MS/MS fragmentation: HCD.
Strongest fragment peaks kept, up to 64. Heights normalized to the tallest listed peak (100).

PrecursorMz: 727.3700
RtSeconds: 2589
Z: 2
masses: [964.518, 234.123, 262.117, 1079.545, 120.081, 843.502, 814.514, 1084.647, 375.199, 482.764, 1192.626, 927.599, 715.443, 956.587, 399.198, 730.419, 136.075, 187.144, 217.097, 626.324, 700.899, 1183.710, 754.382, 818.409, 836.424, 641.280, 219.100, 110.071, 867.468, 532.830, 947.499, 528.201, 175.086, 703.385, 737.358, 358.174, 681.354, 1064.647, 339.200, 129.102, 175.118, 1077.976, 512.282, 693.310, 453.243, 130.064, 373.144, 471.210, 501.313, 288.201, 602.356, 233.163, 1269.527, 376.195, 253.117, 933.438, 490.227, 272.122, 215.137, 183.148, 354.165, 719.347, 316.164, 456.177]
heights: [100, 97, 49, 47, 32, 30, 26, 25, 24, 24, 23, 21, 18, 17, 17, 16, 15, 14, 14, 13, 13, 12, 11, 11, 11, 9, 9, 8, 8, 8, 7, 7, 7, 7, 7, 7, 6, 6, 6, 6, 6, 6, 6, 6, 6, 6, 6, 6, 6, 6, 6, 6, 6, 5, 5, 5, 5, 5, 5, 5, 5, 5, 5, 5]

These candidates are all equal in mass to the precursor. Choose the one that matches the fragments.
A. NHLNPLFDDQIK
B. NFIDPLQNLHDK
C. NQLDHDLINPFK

B = NFIDPLQNLHDK. Matched b and y ion counts: 0 for A, 11 for B and 1 for C.

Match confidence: confident, 99%
Fragment ions: H immonium (110.071) | F immonium (120.081) | y1-H2O+ (129.102) | a2+ (234.123) | b2+ (262.117) | internal-PLQ (339.200) | b3-NH3+ (358.174) | b3+ (375.199) | y3+ (399.198) | internal-PLQN (453.243) | y8++ (482.764) | b4+ (490.227) | y4+ (512.282) | y5+ (626.324) | internal-PLQNLH (703.385) | y6-NH3+ (737.358) | y6+ (754.382) | y7+ (867.468) | y8-NH3+ (947.499) | y8+ (964.518) | y9+ (1079.545)